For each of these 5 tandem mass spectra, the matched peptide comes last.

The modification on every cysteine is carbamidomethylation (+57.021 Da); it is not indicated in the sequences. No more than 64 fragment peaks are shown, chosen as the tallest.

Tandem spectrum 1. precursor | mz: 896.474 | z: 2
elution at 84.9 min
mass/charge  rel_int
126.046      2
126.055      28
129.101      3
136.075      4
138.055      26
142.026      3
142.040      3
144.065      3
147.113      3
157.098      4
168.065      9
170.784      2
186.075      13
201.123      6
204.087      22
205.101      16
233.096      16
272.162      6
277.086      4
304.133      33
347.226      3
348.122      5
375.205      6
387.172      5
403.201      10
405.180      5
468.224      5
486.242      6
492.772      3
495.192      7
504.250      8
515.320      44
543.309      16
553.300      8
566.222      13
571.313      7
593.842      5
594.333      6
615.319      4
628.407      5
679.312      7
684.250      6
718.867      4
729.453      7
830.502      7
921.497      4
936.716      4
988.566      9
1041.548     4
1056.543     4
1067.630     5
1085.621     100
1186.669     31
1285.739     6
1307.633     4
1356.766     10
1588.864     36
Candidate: TMAVTPGTTTLPATVK plus O-linked sugar of composition HexNAc1 (+203.079 Da), site not determined
ID confidence: 0.90
Peak identities:
147.11  y1+ +K
347.23  y3+ +TV
515.32  y5+ +PA
628.41  y6+ +L
729.45  y7+ +T
830.50  y8+ +T
988.57  y10+ +GT
1085.62  y11+ +P
543.31  y11++
1186.67  y12+ +T
593.84  y12++
1285.74  y13+ +V
1356.77  y14+ +A
233.10  b2+ +TM
304.13  b3+ +A
403.20  b4+ +V
504.25  b5+ +T
129.10  y1-H2O+
486.24  b5-H2O+
1056.54  b11-H2O+
205.10  a2+
375.21  a4+
138.06  HexNAc fragment
144.07  HexNAc fragment
168.07  HexNAc-2H2O
186.08  HexNAc-H2O
204.09  HexNAc
1588.86  Y0+
201.12  VT internal
272.16  AVT internal
571.31  PGTTTL internal

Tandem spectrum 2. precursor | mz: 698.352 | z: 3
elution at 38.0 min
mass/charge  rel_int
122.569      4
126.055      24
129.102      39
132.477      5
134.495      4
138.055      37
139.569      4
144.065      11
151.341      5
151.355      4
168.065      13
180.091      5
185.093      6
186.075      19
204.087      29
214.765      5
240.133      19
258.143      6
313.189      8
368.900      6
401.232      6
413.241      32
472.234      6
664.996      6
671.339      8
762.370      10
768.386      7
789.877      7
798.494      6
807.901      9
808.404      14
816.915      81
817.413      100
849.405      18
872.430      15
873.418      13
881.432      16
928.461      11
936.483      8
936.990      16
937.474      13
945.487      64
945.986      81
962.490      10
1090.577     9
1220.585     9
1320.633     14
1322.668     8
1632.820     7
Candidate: KEPSKTEQLSCMRPAK, carrying O-linked sugar of composition HexNAc1 (+203.079 Da) at an undetermined site
ID confidence: 0.90
Peak identities:
762.37  y6+
849.41  y7+ +S
962.49  y8+ +L
1320.63  y11+ +TEQ
768.39  y13++ +SK
1632.82  y14+ +P
816.92  y14++
881.43  y15++ +E
258.14  b2+ +KE
928.46  b8+
872.43  b15++
129.10  y1-H2O+
807.90  y14-H2O++
808.40  y14-NH3++
240.13  b2-H2O+
138.06  HexNAc fragment
144.07  HexNAc fragment
168.07  HexNAc-2H2O
186.08  HexNAc-H2O
204.09  HexNAc
945.49  Y0++
185.09  PS internal
671.34  PSKTEQ internal
817.41  y14++ isotope
945.99  Y0++ isotope

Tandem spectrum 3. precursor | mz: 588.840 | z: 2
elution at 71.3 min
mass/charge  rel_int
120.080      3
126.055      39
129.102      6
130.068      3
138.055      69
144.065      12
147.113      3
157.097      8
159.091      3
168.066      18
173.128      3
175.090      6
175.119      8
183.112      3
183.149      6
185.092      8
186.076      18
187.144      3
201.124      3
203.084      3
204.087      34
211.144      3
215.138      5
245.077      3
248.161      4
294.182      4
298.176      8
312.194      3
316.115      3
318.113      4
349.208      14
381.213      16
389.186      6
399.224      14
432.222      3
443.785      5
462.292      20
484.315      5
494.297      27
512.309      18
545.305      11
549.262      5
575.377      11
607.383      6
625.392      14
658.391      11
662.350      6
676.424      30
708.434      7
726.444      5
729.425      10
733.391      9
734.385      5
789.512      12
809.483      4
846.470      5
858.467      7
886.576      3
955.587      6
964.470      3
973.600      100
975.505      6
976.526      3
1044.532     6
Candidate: SPITIITTK + O-linked sugar of composition HexNAc1 (+203.079 Da) (site open)
ID confidence: 0.90
Peak identities:
147.11  y1+ +K
248.16  y2+ +T
349.21  y3+ +T
462.29  y4+ +I
575.38  y5+ +I
676.42  y6+ +T
789.51  y7+ +I
443.79  y8++ +P
185.09  b2+ +SP
298.18  b3+ +I
399.22  b4+ +T
512.31  b5+ +I
625.39  b6+ +I
726.44  b7+ +T
129.10  y1-H2O+
381.21  b4-H2O+
494.30  b5-H2O+
607.38  b6-H2O+
708.43  b7-H2O+
809.48  b8-H2O+
157.10  a2+
484.32  a5+
138.06  HexNAc fragment
144.07  HexNAc fragment
168.07  HexNAc-2H2O
186.08  HexNAc-H2O
204.09  HexNAc
973.60  Y0+
183.15  PI-CO internal
187.14  IT-CO internal
211.14  PI internal
215.14  IT internal
294.18  PIT-H2O internal
312.19  PIT internal

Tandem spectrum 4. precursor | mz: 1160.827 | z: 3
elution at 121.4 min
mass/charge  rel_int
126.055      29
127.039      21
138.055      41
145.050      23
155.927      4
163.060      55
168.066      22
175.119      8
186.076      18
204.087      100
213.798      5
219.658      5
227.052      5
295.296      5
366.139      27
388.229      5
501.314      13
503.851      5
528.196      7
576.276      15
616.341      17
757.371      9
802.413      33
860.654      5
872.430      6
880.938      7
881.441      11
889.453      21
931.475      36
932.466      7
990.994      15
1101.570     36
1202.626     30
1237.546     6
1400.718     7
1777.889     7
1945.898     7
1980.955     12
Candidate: ISNN(HexNAc2Hex8)FTGLEWDLNVR
ID confidence: 0.90
Modifications: an N-glycan of composition HexNAc2Hex8 on N4
Elemental formula: C143H226N24O75
From protein: Torsin-3A (TOR3A, Q9H497)
Taxon: Homo sapiens
Peak identities:
175.12  y1+ +R
388.23  y3+ +NV
501.31  y4+ +L
616.34  y5+ +D
802.41  y6+ +W
1101.57  y9+ +GLE
1202.63  y10+ +T
576.28  b5+
138.06  HexNAc fragment
168.07  HexNAc-2H2O
186.08  HexNAc-H2O
204.09  HexNAc
366.14  HexHexNAc
528.20  Hex2HexNAc
889.45  Y0++
990.99  Y1++
1777.89  Y0+
1980.96  Y1+

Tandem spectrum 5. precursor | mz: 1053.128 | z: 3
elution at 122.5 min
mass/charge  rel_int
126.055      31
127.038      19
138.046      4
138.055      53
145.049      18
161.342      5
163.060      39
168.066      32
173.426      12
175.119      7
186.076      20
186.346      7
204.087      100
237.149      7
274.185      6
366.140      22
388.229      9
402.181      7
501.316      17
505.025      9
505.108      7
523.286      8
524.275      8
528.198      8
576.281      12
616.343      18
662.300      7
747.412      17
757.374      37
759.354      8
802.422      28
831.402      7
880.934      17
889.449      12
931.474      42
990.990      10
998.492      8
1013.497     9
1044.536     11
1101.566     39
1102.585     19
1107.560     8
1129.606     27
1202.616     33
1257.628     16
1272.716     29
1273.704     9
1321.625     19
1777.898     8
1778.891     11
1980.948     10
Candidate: ISNN(HexNAc2Hex6)FTGLEWDLNVR via the M+1 peak
ID confidence: 0.90
Modifications: an N-glycan of composition HexNAc2Hex6 on N4
Elemental formula: C131H206N24O65
From protein: Torsin-3A (TOR3A, Q9H497)
Taxon: Homo sapiens
Peak identities:
175.12  y1+ +R
274.19  y2+ +V
388.23  y3+ +N
501.32  y4+ +L
616.34  y5+ +D
802.42  y6+ +W
931.47  y7+ +E
1044.54  y8+ +L
1101.57  y9+ +G
1202.62  y10+ +T
576.28  b5+
138.06  HexNAc fragment
168.07  HexNAc-2H2O
186.08  HexNAc-H2O
204.09  HexNAc
366.14  HexHexNAc
528.20  Hex2HexNAc
889.45  Y0++
990.99  Y1++
1777.90  Y0+
1980.95  Y1+
1778.89  Y0+ isotope

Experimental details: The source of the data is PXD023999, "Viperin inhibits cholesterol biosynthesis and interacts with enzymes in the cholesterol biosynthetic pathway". organism=Homo sapiens. The digestion used trypsin. MS2 spectra: HCD, acquired on Orbitrap Fusion.